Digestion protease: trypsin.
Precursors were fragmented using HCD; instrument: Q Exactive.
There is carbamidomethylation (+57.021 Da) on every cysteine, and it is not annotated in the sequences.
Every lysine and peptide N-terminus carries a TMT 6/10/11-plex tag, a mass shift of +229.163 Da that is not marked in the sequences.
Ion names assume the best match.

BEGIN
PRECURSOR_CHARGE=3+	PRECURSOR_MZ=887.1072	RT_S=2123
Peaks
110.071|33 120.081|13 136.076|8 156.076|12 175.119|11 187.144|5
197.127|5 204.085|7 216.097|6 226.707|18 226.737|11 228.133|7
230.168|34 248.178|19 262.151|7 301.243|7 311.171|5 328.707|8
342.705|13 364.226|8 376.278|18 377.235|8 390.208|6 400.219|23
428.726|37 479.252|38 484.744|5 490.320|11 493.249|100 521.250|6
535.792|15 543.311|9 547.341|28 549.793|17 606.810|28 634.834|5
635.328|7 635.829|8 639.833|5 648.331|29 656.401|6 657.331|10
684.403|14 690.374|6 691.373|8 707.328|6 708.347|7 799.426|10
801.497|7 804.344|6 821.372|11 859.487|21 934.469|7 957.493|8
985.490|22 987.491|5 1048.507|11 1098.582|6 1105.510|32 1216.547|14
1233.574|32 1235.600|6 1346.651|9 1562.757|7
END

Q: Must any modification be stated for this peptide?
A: Yes, it has deamidation on N5.

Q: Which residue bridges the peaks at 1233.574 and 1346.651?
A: Gap of 113.077 observed, consistent with residue mass 113.084 for leucine or isoleucine (L/I).

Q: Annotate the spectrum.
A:
175.119: y1 +R
262.151: y2 +S
390.208: y3 +Q
521.250: y4 +M
707.328: y5 +W
821.372: y6 +N
934.469: y7 +L
1048.507: y8 +N
1105.510: y9 +G
1233.574: y10 +Q
1346.651: y11 +I
377.235: b1 +F
490.320: b2 +L
547.341: b3 +G
684.403: b4 +H
342.705: b4(2+)
799.426: b5 +N[Deamidated]
400.219: b5(2+)
428.726: b6(2+) +G
985.490: b7 +E
493.249: b7(2+)
1098.582: b8 +I
549.793: b8(2+)
606.810: b9(2+) +N
657.331: b10(2+) +T
804.344: y6-NH3
1216.547: y10-NH3
484.744: b7-NH3(2+)
648.331: b10-H2O(2+)
656.401: a4
957.493: a7
216.097: internal NT
228.133: internal IN
110.071: H immonium
120.081: F immonium
230.168: cleaved tag

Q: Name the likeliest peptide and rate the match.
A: FLGHN[Deamidated]GEINTIQGNLNWMQSR
Probability correct: 99%

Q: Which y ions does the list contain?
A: y1, y2, y3, y4, y5, y6, y7, y8, y9, y10 and y11.

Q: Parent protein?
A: Ferredoxin-dependent glutamate synthase 1, chloroplastic/mitochondrial (GLU1, Q9ZNZ7), residues 333 to 353 (other genes whose proteins hold it: 3).

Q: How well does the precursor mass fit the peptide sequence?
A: With a calculated m/z of 887.1131, the error comes to -6.7 ppm.